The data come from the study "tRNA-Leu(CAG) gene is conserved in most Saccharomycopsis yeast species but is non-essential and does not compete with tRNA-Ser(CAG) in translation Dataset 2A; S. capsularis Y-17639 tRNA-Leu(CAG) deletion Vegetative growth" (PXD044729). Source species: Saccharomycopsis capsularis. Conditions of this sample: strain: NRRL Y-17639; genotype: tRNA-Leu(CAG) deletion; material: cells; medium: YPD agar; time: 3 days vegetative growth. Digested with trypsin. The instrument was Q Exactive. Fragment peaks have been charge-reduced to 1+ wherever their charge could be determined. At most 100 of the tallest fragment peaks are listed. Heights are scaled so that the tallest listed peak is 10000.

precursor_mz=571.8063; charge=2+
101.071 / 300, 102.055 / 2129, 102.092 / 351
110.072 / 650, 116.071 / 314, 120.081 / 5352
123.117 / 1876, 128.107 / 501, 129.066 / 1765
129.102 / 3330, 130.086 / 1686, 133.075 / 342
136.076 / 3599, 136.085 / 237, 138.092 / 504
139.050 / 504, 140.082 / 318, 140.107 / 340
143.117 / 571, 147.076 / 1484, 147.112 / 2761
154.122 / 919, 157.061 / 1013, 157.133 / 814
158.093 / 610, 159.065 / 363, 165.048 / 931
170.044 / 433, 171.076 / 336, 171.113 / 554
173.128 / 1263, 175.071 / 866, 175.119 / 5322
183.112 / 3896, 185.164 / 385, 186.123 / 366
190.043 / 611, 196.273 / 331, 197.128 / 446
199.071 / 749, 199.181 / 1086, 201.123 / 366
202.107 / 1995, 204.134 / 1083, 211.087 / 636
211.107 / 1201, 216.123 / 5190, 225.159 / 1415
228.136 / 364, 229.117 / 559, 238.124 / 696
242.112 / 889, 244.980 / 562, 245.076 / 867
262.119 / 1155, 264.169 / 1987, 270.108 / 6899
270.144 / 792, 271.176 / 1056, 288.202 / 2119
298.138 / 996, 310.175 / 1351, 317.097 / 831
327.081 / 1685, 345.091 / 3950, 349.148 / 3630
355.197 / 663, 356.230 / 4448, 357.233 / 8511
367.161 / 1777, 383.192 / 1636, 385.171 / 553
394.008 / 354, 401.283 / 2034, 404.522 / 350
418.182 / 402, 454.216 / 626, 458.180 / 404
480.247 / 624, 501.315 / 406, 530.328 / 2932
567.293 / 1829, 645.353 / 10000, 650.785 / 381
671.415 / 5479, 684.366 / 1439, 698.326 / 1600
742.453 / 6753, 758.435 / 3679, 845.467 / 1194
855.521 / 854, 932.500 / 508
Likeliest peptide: (pyro)-QVSSLDELLR
Probability: 0.99
Chemical formula: C49H83N13O18
Matched intensity: 27%
Backbone bonds with an ion: 8 of 9
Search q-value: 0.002
Source protein: 2-oxoglutarate reductase (DASC09_017610, A0AAV5QID5)
Position in protein: 238-247
Annotated peaks: y5 at 645.353; y1 at 175.119; a2 at 183.112; y6 at 758.435; y4 at 530.328; imm. E at 102.055; y2 at 288.202; y3 at 401.283; b4-H2O at 367.161; b2 at 211.107; y7 at 845.467; y2-NH3 at 271.176; b3 at 298.138; a3 at 270.144; b5-H2O at 480.247; y1-NH3 at 158.093; b4 at 385.171; y8 at 932.500; imm. Q at 101.071